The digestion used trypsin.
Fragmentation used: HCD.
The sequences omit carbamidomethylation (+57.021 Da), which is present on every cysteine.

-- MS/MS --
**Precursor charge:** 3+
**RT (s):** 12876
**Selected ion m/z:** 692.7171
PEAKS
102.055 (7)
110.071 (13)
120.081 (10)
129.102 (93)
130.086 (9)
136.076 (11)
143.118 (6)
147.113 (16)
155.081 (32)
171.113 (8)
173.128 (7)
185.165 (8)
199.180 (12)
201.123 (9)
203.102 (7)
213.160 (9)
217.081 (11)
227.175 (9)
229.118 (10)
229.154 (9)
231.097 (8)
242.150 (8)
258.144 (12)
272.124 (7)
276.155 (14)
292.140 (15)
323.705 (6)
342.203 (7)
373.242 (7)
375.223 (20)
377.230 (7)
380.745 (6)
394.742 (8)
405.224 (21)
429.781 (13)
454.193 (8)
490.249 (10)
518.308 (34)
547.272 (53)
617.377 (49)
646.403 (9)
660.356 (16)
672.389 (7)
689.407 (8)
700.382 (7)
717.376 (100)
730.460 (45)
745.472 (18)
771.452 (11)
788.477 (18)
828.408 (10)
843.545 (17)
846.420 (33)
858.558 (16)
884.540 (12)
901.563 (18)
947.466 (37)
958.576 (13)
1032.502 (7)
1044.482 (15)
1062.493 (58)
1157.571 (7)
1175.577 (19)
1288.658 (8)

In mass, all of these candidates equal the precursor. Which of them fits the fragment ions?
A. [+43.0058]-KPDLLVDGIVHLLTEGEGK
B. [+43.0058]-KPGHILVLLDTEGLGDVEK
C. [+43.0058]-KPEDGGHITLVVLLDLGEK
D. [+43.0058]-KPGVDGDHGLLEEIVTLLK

B; [+43.0058]-KPGHILVLLDTEGLGDVEK. The b and y ions that match come to 2 for A, 16 for B, 2 for C and 1 for D.

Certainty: 99%
Peak assignments: 102.055 imm(E); 110.071 imm(H); 129.102 y1-H2O; 130.086 y1-NH3; 143.118 internal GL-CO; 147.113 y1; 155.081 b3-NH3 2+; 171.113 internal GL; 185.165 internal LV-CO; 199.180 internal IL-CO; 201.123 internal LD-CO; 203.102 internal TE-CO; 213.160 internal LV; 217.081 internal DT; 227.175 internal IL; 229.118 internal LD; 231.097 internal TE; 258.144 y2-H2O; 272.124 internal GDV; 276.155 y2; 292.140 internal PGH; 342.203 internal LLD; 375.223 y3; 394.742 b7 2+; 405.224 internal PGHI; 490.249 y4; 518.308 internal PGHIL; 547.272 y5; 617.377 internal PGHILV; 660.356 y6; 689.407 b6; 700.382 b13-NH3 2+; 717.376 y7; 771.452 b7-NH3; 788.477 b7; 828.408 y8-H2O; 846.420 y8; 884.540 b8-NH3; 901.563 b8; 947.466 y9; 1044.482 y10-H2O; 1062.493 y10; 1157.571 y11-H2O; 1175.577 y11; 1288.658 y12